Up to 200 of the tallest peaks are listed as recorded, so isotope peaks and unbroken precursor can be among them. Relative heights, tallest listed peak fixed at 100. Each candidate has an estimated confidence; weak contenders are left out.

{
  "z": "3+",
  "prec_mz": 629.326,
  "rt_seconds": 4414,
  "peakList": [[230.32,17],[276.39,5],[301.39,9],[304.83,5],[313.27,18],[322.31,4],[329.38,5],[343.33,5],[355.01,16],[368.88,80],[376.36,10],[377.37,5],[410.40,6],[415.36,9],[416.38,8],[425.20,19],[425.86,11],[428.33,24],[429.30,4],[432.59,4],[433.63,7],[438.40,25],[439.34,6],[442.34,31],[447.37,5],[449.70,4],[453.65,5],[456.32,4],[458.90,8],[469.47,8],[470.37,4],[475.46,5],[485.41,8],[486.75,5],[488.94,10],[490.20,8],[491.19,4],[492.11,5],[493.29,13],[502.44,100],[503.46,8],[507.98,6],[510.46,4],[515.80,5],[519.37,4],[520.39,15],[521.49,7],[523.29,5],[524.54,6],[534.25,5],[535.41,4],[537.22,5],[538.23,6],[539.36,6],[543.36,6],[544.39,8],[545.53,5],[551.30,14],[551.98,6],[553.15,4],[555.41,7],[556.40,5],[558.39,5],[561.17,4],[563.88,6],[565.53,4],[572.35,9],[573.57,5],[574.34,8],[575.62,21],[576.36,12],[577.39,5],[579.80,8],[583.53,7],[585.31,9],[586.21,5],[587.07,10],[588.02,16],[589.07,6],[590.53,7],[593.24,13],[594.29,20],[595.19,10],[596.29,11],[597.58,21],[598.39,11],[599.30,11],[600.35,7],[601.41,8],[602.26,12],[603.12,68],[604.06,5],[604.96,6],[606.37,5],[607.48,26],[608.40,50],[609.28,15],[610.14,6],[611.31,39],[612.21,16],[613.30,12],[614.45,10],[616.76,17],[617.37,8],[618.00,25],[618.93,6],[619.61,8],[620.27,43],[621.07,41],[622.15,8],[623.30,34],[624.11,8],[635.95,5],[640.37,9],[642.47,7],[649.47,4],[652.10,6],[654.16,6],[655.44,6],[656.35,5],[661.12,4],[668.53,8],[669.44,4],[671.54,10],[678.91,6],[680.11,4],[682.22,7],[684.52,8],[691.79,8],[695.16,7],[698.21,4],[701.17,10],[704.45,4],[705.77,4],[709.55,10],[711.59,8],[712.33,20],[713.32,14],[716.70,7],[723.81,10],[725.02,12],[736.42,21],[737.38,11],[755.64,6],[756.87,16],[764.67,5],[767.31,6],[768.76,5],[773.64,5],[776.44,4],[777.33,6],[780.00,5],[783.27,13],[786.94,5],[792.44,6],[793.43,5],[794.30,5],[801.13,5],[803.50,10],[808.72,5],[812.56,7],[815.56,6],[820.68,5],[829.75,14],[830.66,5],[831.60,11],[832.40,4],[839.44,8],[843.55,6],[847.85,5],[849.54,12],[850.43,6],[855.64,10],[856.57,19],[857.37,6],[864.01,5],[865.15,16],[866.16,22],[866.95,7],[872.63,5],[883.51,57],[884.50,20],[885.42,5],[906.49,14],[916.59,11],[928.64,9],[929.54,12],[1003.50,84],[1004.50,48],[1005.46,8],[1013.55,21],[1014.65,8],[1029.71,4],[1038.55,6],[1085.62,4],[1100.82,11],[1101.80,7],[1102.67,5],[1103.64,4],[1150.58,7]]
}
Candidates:
1) (tmt)-AHLGQFPGHNEFFR (99%)
Chemical formula: C85[13C]4H125N24[15N]O21; Bond coverage: 10 of 13; From protein: Cdc42 effector protein 3 (CDC42EP3, Q9UKI2); Position in protein: 73-86; Protein's organism: Homo sapiens; Stretches of unproven order: A1-H2, N10-E11
What each peak is: 368.88 [b5++]; 442.34 [b6++]; 502.44 [y8++]; 551.30 [b3]; 588.02 [b9++]; 608.40 [b4]; 609.28 [b4 13C]; 623.30 [precursor-H2O+++]; 709.55 [b11++]; 712.33 [y5]; 725.02 [y12++]; 736.42 [b5]; 737.38 [b5 13C]; 849.54 [y6]; 850.43 [y6 13C]; 856.57 [b13++]; 883.51 [b6]; 884.50 [b6 13C]; 906.49 [y7]; 1003.50 [y8]; 1004.50 [y8 13C]; 1150.58 [y9]

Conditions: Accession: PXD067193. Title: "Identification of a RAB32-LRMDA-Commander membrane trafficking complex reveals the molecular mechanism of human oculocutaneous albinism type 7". Sample: Homo sapiens. Protein digestion was performed with trypsin. The technique used to fragment the peptides was CID. Fragment m/z values are accurate only to about 0.5.